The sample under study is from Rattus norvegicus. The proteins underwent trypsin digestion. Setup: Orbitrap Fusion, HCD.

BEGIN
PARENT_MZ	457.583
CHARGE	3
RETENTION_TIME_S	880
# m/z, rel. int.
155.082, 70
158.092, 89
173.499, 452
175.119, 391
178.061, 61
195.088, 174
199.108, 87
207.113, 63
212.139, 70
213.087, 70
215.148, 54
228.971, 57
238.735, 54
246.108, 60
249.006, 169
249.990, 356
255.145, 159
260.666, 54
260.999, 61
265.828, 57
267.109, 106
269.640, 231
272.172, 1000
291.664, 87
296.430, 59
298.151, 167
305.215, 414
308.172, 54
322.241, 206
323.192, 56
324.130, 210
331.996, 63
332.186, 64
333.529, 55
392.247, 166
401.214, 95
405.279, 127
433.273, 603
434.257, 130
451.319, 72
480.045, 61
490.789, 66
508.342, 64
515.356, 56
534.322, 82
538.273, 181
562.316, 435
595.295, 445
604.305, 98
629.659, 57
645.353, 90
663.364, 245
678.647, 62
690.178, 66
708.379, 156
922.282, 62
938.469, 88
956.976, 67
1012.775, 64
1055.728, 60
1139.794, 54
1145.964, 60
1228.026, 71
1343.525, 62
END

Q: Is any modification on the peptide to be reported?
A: Yes. On the peptide: a TMTpro tag on the N-terminus.

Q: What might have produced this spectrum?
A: (+304.21)-QETLGHEPR
Reliability: very high, 99%

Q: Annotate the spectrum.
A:
158.09,y1-NH3
175.12,y1
195.09,int. GH
255.15,y2-NH3
267.11,int. HE
269.64,y4(2+)
272.17,y2
298.15,y5(2+)
305.22,intact tag
308.17,int. LGH
324.13,int. GHE
401.21,y3
405.28,a1
433.27,b1
534.32,a2
538.27,y4
562.32,b2
595.30,y5
645.35,b3-H2O
663.36,b3
708.38,y6
938.47,y8

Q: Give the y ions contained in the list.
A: y1, y2, y3, y4, y5, y6 and y8.

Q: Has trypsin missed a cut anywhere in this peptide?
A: Zero.

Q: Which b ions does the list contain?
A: b1, b2 and b3.

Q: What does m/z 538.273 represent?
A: The peak at m/z 538.273 belongs to y4, i.e. the last 4 residues (HEPR), charge 1+.